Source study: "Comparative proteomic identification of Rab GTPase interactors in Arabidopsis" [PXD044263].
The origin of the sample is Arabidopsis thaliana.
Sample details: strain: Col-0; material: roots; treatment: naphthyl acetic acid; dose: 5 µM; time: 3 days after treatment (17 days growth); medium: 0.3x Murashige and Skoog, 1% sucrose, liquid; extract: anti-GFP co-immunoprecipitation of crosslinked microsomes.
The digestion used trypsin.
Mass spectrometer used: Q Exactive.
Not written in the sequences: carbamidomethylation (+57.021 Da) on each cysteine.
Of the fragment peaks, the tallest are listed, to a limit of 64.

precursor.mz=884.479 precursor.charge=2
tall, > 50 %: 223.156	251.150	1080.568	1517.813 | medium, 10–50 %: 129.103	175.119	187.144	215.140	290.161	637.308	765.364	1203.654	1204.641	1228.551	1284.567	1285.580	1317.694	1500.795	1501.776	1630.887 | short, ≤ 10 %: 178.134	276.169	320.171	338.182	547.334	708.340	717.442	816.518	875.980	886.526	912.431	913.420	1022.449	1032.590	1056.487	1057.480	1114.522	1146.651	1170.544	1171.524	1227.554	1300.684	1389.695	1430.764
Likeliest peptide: HLSLNGNSEVAVFRPK (99%)
Modified residues: none; Matched intensity: 56%; Bond coverage: 9 of 15; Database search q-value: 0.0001; Residues whose order the peaks leave open: G6-N7, S8-E9, A11-V12, F13-K16
Peak labels: 251.150 is b2 | 1517.813 is y14 | 223.156 is a2 | 129.103 is y1-H2O | 1317.694 is y12 | 1203.654 is y11 | 1500.795 is y14-NH3 | 1630.887 is y15 | 1430.764 is y13 | 338.182 is b3 | 816.518 is y7 | 320.171 is b3-H2O | 1032.590 is y9 | 717.442 is y6 | 1300.684 is y12-NH3 | 547.334 is y4 | 875.980 is prec-NH3++
Probably mixed in: FSSCGGGGGSFGAGGGFGSR/2 at m/z 883.37, with 175.119 is y1 | 637.308 is y7 | 708.340 is y8 | 765.364 is y9 | 912.431 is y10 | 1056.487 is y12 | 1227.554 is y15 | 1284.567 is y16